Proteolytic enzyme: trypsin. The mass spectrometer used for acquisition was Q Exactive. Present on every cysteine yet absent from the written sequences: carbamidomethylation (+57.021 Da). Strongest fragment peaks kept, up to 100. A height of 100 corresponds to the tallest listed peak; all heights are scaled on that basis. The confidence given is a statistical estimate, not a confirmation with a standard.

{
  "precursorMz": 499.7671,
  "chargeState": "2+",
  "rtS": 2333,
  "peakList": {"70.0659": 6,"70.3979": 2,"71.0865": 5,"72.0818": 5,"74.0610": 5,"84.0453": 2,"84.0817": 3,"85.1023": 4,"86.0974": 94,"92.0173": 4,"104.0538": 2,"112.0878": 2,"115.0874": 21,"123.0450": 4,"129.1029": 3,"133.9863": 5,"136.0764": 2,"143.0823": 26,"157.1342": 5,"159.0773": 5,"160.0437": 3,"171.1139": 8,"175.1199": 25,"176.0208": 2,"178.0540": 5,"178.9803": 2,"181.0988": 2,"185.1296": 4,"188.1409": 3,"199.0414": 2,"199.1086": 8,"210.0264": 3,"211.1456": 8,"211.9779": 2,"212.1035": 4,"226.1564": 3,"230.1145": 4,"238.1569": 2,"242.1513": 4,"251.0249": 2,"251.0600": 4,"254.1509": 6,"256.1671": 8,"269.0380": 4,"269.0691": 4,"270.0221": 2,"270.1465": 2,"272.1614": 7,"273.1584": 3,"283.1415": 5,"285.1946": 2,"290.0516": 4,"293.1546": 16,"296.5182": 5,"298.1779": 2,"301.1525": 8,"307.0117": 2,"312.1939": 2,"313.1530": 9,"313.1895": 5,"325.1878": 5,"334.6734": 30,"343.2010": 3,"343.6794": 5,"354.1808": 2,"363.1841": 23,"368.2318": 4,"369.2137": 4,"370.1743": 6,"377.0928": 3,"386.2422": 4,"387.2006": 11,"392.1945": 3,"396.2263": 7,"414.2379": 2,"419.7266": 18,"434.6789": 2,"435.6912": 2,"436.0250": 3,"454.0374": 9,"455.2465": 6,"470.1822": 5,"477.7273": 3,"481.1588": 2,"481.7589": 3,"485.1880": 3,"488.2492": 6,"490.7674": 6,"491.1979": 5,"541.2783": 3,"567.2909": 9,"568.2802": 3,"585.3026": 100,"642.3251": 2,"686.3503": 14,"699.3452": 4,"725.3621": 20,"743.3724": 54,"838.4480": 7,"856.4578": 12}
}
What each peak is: 175.1199 [y1], 387.2006 [y3], 488.2492 [y4], 585.3026 [y5], 293.1546 [y5++], 686.3503 [y6], 343.6794 [y6++], 743.3724 [y7], 856.4578 [y8], 143.0823 [b2], 256.1671 [b3], 313.1895 [b4], 414.2379 [b5], 370.1743 [y3-NH3], 567.2909 [y5-H2O], 568.2802 [y5-NH3], 334.6734 [y6-H2O++], 725.3621 [y7-H2O], 363.1841 [y7-H2O++], 838.4480 [y8-H2O], 419.7266 [y8-H2O++], 455.2465 [y9-H2O++], 238.1569 [b3-H2O], 396.2263 [b5-H2O], 115.0874 [a2], 285.1946 [a4], 386.2422 [a5], 490.7674 [prec-H2O++], 157.1342 [int(AL-CO)], 159.0773 [int(GT)], 171.1139 [int(LG)], 181.0988 [int(TP-H2O)], 185.1296 [int(AL)], 199.1086 [int(TP)], 242.1513 [int(ALG)], 254.1509 [int(LGT-H2O)], 272.1614 [int(LGT)], 343.2010 [int(ALGT)], 369.2137 [int(LGTP)], 70.0659 [immonium P], 74.0610 [immonium T], 86.0974 [immonium L/I], 112.0878 [immonium R-NH3]
Putative peptide: AALGTPTPDR - 0.75; alternatively AAIGTPTPDR - 0.20
I/L variants: identical fragment masses.